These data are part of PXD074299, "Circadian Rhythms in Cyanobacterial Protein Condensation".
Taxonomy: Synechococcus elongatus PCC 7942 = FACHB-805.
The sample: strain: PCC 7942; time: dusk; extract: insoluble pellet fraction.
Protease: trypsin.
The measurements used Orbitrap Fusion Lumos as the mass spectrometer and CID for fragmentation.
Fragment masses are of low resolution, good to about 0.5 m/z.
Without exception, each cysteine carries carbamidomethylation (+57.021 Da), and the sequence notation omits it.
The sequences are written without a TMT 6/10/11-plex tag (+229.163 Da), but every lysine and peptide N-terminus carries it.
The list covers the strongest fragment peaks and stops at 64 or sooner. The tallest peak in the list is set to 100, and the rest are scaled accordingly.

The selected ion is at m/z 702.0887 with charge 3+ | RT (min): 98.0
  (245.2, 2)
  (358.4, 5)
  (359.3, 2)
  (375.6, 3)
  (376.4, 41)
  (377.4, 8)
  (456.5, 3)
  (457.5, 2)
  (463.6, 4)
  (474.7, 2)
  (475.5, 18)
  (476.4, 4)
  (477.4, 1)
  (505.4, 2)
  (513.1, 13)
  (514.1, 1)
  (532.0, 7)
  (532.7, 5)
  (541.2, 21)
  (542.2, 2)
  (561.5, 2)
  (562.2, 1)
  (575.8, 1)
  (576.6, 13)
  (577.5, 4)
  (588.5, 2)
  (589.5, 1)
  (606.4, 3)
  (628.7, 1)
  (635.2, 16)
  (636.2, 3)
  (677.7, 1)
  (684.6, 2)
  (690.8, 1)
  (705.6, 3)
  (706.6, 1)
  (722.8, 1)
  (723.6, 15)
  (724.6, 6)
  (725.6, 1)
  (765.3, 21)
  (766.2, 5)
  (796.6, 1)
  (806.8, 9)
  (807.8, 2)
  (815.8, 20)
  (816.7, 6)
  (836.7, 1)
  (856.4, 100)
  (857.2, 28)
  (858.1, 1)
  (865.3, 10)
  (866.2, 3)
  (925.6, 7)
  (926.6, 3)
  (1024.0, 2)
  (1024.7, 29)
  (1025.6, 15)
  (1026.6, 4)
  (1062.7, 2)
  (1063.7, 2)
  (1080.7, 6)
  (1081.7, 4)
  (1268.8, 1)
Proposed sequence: LLPGGEEVPFLFTVK
Conf.: secure, 99%
Modified residues: only the fixed ones
Theoretical neutral mass: 2103.2386 Da
Error: +2.7 ppm
Bond coverage: 10 of 14
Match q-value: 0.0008
Source protein: Photosystem II extrinsic protein O (psbO, P11472)
Neutral mass: 2103.244 Da
Peptide ends: one end was not made by the enzyme
Order taken from the database: L1-L2, P3-E6
Assignments:
  (245.2, 2) "none"
  (358.4, 5) "y1-H2O"
  (359.3, 2) "none"
  (375.6, 3) "none"
  (376.4, 41) "y1"
  (377.4, 8) "y1+i"
  (456.5, 3) "b2"
  (457.5, 2) "none"
  (463.6, 4) "b7²⁺"
  (474.7, 2) "none"
  (475.5, 18) "y2"
  (476.4, 4) "y2+i"
  (477.4, 1) "none"
  (505.4, 2) "none"
  (513.1, 13) "b8²⁺"
  (514.1, 1) "none"
  (532.0, 7) "y7-H2O²⁺"
  (532.7, 5) "none"
  (541.2, 21) "y7²⁺"
  (542.2, 2) "none"
  (561.5, 2) "b9²⁺"
  (562.2, 1) "none"
  (575.8, 1) "none"
  (576.6, 13) "y3"
  (577.5, 4) "y3+i"
  (588.5, 2) "none"
  (589.5, 1) "none"
  (606.4, 3) "none"
  (628.7, 1) "none"
  (635.2, 16) "b10²⁺"
  (636.2, 3) "none"
  (677.7, 1) "none"
  (684.6, 2) "none"
  (690.8, 1) "none"
  (705.6, 3) "y4-H2O"
  (706.6, 1) "y4-H2O+i"
  (722.8, 1) "none"
  (723.6, 15) "y4"
  (724.6, 6) "y4+i"
  (725.6, 1) "none"
  (765.3, 21) "b12²⁺"
  (766.2, 5) "none"
  (796.6, 1) "b6"
  (806.8, 9) "b13-H2O²⁺"
  (807.8, 2) "none"
  (815.8, 20) "b13²⁺"
  (816.7, 6) "none"
  (836.7, 1) "none"
  (856.4, 100) "b14-H2O²⁺"
  (857.2, 28) "none"
  (858.1, 1) "none"
  (865.3, 10) "b14²⁺"
  (866.2, 3) "none"
  (925.6, 7) "b7"
  (926.6, 3) "b7+i"
  (1024.0, 2) "none"
  (1024.7, 29) "b8"
  (1025.6, 15) "b8+i"
  (1026.6, 4) "none"
  (1062.7, 2) "y7-H2O"
  (1063.7, 2) "y7-H2O+i"
  (1080.7, 6) "y7"
  (1081.7, 4) "y7+i"
  (1268.8, 1) "b10"